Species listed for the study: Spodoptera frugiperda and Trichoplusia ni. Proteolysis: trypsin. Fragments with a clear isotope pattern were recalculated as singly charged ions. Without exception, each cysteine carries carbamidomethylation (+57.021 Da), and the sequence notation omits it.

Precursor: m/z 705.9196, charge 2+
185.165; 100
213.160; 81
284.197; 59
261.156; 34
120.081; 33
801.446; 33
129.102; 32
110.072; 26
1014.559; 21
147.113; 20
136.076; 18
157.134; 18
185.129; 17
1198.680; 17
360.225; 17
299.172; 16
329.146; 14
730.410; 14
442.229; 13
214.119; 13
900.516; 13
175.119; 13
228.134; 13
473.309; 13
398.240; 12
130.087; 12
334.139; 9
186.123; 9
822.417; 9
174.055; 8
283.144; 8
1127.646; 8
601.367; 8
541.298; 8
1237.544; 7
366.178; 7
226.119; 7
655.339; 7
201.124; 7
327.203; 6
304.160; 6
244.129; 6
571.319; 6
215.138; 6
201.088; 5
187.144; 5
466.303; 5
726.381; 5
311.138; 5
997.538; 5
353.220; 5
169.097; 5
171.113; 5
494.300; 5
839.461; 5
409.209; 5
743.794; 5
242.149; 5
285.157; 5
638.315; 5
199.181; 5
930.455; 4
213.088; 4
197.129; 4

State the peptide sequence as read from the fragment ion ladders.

Precursor: m/z 705.9196; charge: 2+; neutral mass: 1409.825 Da.

y series, C-terminal residue first, counted from water plus a proton (19.018):
y1 147.113: +128.095 = K
y2 261.156: +114.043 = N
y3 360.225: +99.069 = V
y4 473.309: +113.084 = L/I
y5 601.367: +128.058 = Q
y6 730.410: +129.043 = E
y7 801.446: +71.036 = A
y8 900.516: +99.070 = V
y9 1014.559: +114.043 = N
y10 1127.646: +113.087 = L/I
y11 1198.680: +71.034 = A
End of the y ladder to MH+: 212.15 = maybe L/I + V; order not shown

b series (read from the N-terminus; start 1.007, a proton):
b2 213.160: +212.153 = maybe L/I + V; order not shown
b3 284.197: +71.037 = A

Result: [212.153]ALNVAEQLVNK, incomplete where a mass is shown. Each L may be isoleucine.

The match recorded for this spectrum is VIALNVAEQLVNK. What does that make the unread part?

- VI: calculated 212.152, observed 212.153
The whole peptide comes to 1409.824 Da, against 1409.825 measured.

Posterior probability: 0.99
Peak assignments:
185.17  a2
213.16  b2
284.20  b3
261.16  y2
801.45  y7
129.10  y1-H2O
1014.56  y9
147.11  y1
157.13  IA-CO internal
185.13  IA internal
1198.68  y11
360.23  y3
299.17  ALN internal
329.15  AEQ internal
730.41  y6
442.23  AEQL internal
214.12  NV internal
900.52  y8
228.13  LN internal
473.31  y4
398.24  ALNV internal
130.09  y1-NH3
186.12  NV-CO internal
1127.65  y10
601.37  y5
327.20  LNV internal
244.13  y2-NH3
201.09  AE internal
311.14  AEQ-H2O internal
997.54  y9-NH3
171.11  VA internal
494.30  b5-NH3
242.15  QL internal
285.16  NVA internal